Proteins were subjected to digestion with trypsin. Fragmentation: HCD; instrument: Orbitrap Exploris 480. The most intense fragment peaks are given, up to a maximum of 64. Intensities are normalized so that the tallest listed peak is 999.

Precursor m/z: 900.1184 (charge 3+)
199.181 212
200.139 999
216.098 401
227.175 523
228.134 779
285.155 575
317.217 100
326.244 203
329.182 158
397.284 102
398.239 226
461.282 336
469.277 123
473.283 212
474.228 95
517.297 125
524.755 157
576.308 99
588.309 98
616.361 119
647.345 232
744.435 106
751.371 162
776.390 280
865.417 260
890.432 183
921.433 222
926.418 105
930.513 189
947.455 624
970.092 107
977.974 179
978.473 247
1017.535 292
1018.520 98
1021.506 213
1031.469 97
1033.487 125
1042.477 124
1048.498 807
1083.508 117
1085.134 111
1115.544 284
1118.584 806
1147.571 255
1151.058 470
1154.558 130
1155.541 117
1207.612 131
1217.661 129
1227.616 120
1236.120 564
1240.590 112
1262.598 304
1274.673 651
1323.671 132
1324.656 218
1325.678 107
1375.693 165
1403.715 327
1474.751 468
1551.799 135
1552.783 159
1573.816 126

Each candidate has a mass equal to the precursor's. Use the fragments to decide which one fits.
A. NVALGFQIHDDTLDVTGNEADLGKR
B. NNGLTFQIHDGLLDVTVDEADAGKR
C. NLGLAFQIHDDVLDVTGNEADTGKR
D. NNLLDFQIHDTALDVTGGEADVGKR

Answer: C

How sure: confident, 99%
Explained peaks: 200.139 -> a2; 1048.498 -> y10; 228.134 -> b2; 947.455 -> y9; 285.155 -> b3; 1236.120 -> y23 2+; 1151.058 -> y21 2+; 1474.751 -> y14; 461.282 -> y4; 1262.598 -> y12; 1115.544 -> y20 2+; 776.390 -> y7; 1147.571 -> y11; 978.473 -> y18 2+ 13C; 647.345 -> y6; 398.239 -> b4; 921.433 -> y17 2+; 890.432 -> y8; 977.974 -> y18 2+; 1375.693 -> y13; 524.755 -> y10 2+; 1323.671 -> b12; 1207.612 -> y22 2+; 1033.487 -> y19-NH3 2+; 469.277 -> b5; 576.308 -> y5; 1031.469 -> y10-NH3; 474.228 -> y9 2+
Another precursor seems to contribute: ILVAEGVTSWQVAEGLK, charge 2, m/z 900.50; its peaks: 227.175 -> b2; 317.217 -> y3; 326.244 -> b3; 397.284 -> b4; 517.297 -> y5; 1017.535 -> y9; 1118.584 -> y10; 1274.673 -> y12; 1403.715 -> y13; 1573.816 -> y15